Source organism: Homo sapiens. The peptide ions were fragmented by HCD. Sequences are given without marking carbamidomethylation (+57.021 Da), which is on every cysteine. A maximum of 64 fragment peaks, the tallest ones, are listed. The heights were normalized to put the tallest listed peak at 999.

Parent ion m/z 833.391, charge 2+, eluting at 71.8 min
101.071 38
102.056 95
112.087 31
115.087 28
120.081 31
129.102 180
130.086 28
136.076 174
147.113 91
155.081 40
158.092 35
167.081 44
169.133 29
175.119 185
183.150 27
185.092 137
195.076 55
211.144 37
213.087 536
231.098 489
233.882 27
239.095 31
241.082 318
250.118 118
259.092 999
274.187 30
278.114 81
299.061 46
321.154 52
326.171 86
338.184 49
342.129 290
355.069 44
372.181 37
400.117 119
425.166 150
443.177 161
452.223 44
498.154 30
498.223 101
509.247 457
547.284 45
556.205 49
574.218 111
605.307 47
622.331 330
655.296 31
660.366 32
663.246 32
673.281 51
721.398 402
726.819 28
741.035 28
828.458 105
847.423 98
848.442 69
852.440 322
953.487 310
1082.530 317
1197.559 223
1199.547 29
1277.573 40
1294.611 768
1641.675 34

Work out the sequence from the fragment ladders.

Charge 2+ and m/z 833.391 put the neutral mass of the precursor at 1664.767 Da.

The y ions, taken from the C-terminus, build up from water plus a proton (19.018):
y1 175.119: +156.101 = R
y2 338.184: +163.065 = Y
y3 452.223: +114.039 = N
y4 509.247: +57.024 = G
y5 622.331: +113.084 = L/I
y6 721.398: +99.067 = V
y7 852.440: +131.042 = M
y8 953.487: +101.047 = T
y9 1082.530: +129.043 = E
y10 1197.559: +115.029 = D
y11 1294.611: +97.052 = P
Interval from the last y ion to the full peptide (MH+): 371.16 = a gap that this step does not resolve

Beginning at a proton (1.007), read the b ions from the N-terminus:
b2 259.092: +258.085 = perhaps E + E
b3 372.181: +113.089 = L/I

Partial sequence: <gap 258.085>LPDETMVLGNYR. Each L may be isoleucine.

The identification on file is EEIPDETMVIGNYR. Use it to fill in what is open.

258.085: EE, 258.085 by calculation
Peptide mass: 1664.772 Da (calculated).

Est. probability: 99%
Fragment annotation: a1 (102.056), Imm-R-NH3 (112.087), Imm-Y (136.076), y1-NH3 (158.092), y1 (175.119), int IP-CO (183.150), int PD-CO (185.092), int IP (211.144), int PD (213.087), a2 (231.098), b2-H2O (241.082), int NY-CO (250.118), b2 (259.092), int NY (278.114), y2-NH3 (321.154), int IPD (326.171), y2 (338.184), int PDE (342.129), b3 (372.181), int PDET (443.177), y3 (452.223), y4 (509.247), int PDETM (574.218), y5-NH3 (605.307), y5 (622.331), y6 (721.398), y7 (852.440), y8 (953.487), y9 (1082.530), y10 (1197.559), y11-NH3 (1277.573), y11 (1294.611)